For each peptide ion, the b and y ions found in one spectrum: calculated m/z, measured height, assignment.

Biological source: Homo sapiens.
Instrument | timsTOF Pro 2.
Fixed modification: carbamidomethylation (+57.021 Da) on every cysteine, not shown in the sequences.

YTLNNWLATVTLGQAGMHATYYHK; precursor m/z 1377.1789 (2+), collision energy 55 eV
BEGIN PEAKS
picco 492.25 int. 609 (b4)
picco 606.29 int. 719 (b5)
picco 711.35 int. 743 (y5)
picco 792.37 int. 877 (b6)
picco 905.45 int. 378 (b7)
picco 919.44 int. 755 (y7)
picco 976.49 int. 670 (b8)
picco 1176.60 int. 767 (b10)
picco 1178.54 int. 999 (y10)
picco 1476.71 int. 110 (y13)
END PEAKS

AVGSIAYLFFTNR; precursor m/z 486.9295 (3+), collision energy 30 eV
BEGIN PEAKS
picco 289.16 int. 889 (y2)
picco 390.21 int. 669 (y3)
picco 428.25 int. 914 (b5)
picco 499.29 int. 508 (b6)
picco 516.27 int. 660 (y8^2)
picco 537.28 int. 999 (y4)
picco 684.35 int. 898 (y5)
picco 797.43 int. 195 (y6)
picco 960.49 int. 390 (y7)
picco 1031.53 int. 796 (y8)
END PEAKS

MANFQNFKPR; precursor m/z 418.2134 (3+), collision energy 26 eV
BEGIN PEAKS
picco 400.27 int. 999 (y3)
picco 547.34 int. 990 (y4)
picco 661.38 int. 869 (y5)
picco 789.44 int. 513 (y6)
picco 936.51 int. 513 (y7)
END PEAKS

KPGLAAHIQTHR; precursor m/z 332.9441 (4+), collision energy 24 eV
BEGIN PEAKS
picco 283.18 int. 370 (b3)
picco 312.18 int. 337 (y2)
picco 396.22 int. 374 (y6^2)
picco 396.26 int. 204 (b4)
picco 413.23 int. 274 (y3)
picco 431.74 int. 592 (y7^2)
picco 467.25 int. 584 (y8^2)
picco 538.33 int. 163 (b6)
picco 541.28 int. 999 (y4)
picco 552.31 int. 278 (y10^2)
picco 654.37 int. 640 (y5)
picco 675.39 int. 340 (b7)
picco 791.43 int. 488 (y6)
picco 862.46 int. 281 (y7)
picco 933.50 int. 229 (y8)
END PEAKS

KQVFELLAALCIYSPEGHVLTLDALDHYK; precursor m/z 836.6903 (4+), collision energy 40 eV
BEGIN PEAKS
picco 356.23 int. 651 (b3)
picco 429.76 int. 606 (b7^2)
picco 447.24 int. 432 (y3)
picco 465.28 int. 741 (b8^2)
picco 500.79 int. 722 (b9^2)
picco 557.34 int. 226 (b10^2)
picco 562.26 int. 367 (y4)
picco 632.34 int. 303 (b5)
picco 637.35 int. 780 (b11^2)
picco 693.89 int. 470 (b12^2)
picco 741.39 int. 470 (y13^2)
picco 745.42 int. 503 (b6)
picco 746.38 int. 239 (y6)
picco 854.44 int. 999 (y15^2)
picco 858.51 int. 535 (b7)
picco 861.41 int. 380 (y7)
picco 897.95 int. 702 (y16^2)
picco 929.55 int. 451 (b8)
picco 974.49 int. 580 (y8)
picco 979.49 int. 541 (y17^2)
picco 1000.58 int. 851 (b9)
picco 1036.03 int. 967 (y18^2)
picco 1075.54 int. 129 (y9)
picco 1113.67 int. 161 (b10)
picco 1116.04 int. 786 (y19^2)
picco 1172.59 int. 284 (y20^2)
picco 1185.63 int. 58 (b21^2)
picco 1188.63 int. 58 (y10)
picco 1208.10 int. 638 (y21^2)
picco 1243.62 int. 367 (y22^2)
picco 1273.70 int. 64 (b11)
picco 1300.16 int. 367 (y23^2)
picco 1481.77 int. 335 (y13)
END PEAKS

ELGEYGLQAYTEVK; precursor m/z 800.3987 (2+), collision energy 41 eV
BEGIN PEAKS
picco 243.13 int. 489 (b2)
picco 246.18 int. 250 (y2)
picco 300.16 int. 744 (b3)
picco 375.22 int. 367 (y3)
picco 429.20 int. 335 (b4)
picco 476.27 int. 999 (y4)
picco 592.26 int. 330 (b5)
picco 639.33 int. 718 (y5)
picco 649.28 int. 457 (b6)
picco 710.37 int. 377 (y6)
picco 762.37 int. 260 (b7)
picco 838.43 int. 850 (y7)
picco 890.43 int. 319 (b8)
picco 951.51 int. 282 (y8)
picco 961.46 int. 505 (b9)
picco 1008.54 int. 526 (y9)
picco 1124.53 int. 383 (b10)
picco 1171.60 int. 521 (y10)
picco 1225.57 int. 266 (b11)
picco 1300.64 int. 202 (y11)
picco 1357.66 int. 446 (y12)
END PEAKS

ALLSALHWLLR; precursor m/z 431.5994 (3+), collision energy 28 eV
BEGIN PEAKS
picco 288.20 int. 352 (y2)
picco 362.72 int. 507 (y5^2)
picco 401.29 int. 453 (y3)
picco 419.26 int. 115 (y6^2)
picco 454.78 int. 420 (y7^2)
picco 456.28 int. 32 (b5)
picco 498.29 int. 999 (y8^2)
picco 554.83 int. 370 (y9^2)
picco 587.37 int. 381 (y4)
picco 706.42 int. 323 (b7)
picco 724.43 int. 575 (y5)
picco 837.51 int. 219 (y6)
picco 908.55 int. 266 (y7)
picco 995.58 int. 262 (y8)
END PEAKS

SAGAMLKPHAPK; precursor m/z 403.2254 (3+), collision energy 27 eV
BEGIN PEAKS
picco 395.75 int. 681 (y7^2)
picco 525.30 int. 999 (y10^2)
picco 549.31 int. 619 (y5)
picco 560.82 int. 542 (y11^2)
picco 677.41 int. 612 (y6)
picco 790.49 int. 93 (y7)
picco 964.50 int. 70 (b10)
END PEAKS

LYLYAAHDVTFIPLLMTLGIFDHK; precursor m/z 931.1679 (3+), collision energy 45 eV
BEGIN PEAKS
picco 390.24 int. 271 (b3)
picco 531.28 int. 914 (y9^2)
picco 644.36 int. 341 (y11^2)
picco 647.83 int. 689 (b11^2)
picco 692.89 int. 689 (y12^2)
picco 704.37 int. 999 (b12^2)
picco 716.37 int. 983 (y6)
picco 829.46 int. 403 (y7)
picco 832.44 int. 929 (b7)
picco 923.02 int. 410 (y16^2)
picco 930.50 int. 240 (y8)
picco 931.50 int. 256 (b16^2)
picco 1061.54 int. 751 (y9)
picco 1147.58 int. 232 (b10)
picco 1174.63 int. 310 (y10)
picco 1287.71 int. 511 (y11)
picco 1294.65 int. 163 (b11)
picco 1384.77 int. 550 (y12)
picco 1407.73 int. 325 (b12)
END PEAKS

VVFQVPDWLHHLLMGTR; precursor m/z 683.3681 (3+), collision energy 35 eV
BEGIN PEAKS
picco 333.19 int. 84 (y3)
picco 346.21 int. 203 (b3)
picco 474.27 int. 280 (b4)
picco 539.30 int. 148 (y9^2)
picco 573.34 int. 79 (b5)
picco 577.31 int. 121 (y5)
picco 632.34 int. 205 (y10^2)
picco 689.86 int. 128 (y11^2)
picco 690.40 int. 96 (y6)
picco 738.38 int. 999 (y12^2)
picco 787.92 int. 396 (y13^2)
picco 827.46 int. 84 (y7)
picco 851.95 int. 302 (y14^2)
picco 886.97 int. 216 (b15^2)
picco 925.48 int. 177 (y15^2)
picco 964.51 int. 166 (y8)
picco 971.50 int. 13 (b8)
picco 975.01 int. 62 (y16^2)
picco 1077.60 int. 112 (y9)
picco 1475.76 int. 30 (y12)
END PEAKS

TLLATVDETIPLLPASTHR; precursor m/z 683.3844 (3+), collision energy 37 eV
BEGIN PEAKS
picco 215.14 int. 173 (b2)
picco 312.18 int. 162 (y2)
picco 328.22 int. 251 (b3)
picco 334.68 int. 228 (y6^2)
picco 391.22 int. 187 (y7^2)
picco 399.26 int. 164 (b4)
picco 496.29 int. 223 (y9^2)
picco 500.26 int. 85 (y4)
picco 500.31 int. 112 (b5)
picco 571.29 int. 182 (y5)
picco 599.38 int. 153 (b6)
picco 668.35 int. 999 (y6)
picco 714.40 int. 103 (b7)
picco 725.39 int. 162 (y13^2)
picco 774.92 int. 123 (y14^2)
picco 781.43 int. 356 (y7)
picco 825.45 int. 150 (y15^2)
picco 843.45 int. 100 (b8)
picco 860.97 int. 176 (y16^2)
picco 894.52 int. 203 (y8)
picco 944.49 int. 128 (b9)
picco 991.57 int. 990 (y9)
picco 1104.65 int. 159 (y10)
picco 1205.70 int. 84 (y11)
picco 1334.74 int. 105 (y12)
picco 1449.77 int. 55 (y13)
END PEAKS

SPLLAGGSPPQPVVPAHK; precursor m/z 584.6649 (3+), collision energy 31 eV
BEGIN PEAKS
picco 374.23 int. 999 (y7^2)
picco 452.26 int. 202 (y4)
picco 482.30 int. 703 (b5)
picco 535.31 int. 421 (y10^2)
picco 551.33 int. 247 (y5)
picco 596.34 int. 251 (b7)
picco 683.37 int. 258 (b8)
picco 747.45 int. 181 (y7)
picco 780.43 int. 146 (b9)
picco 784.45 int. 271 (y16^2)
picco 972.56 int. 160 (y9)
picco 1005.54 int. 31 (b11)
END PEAKS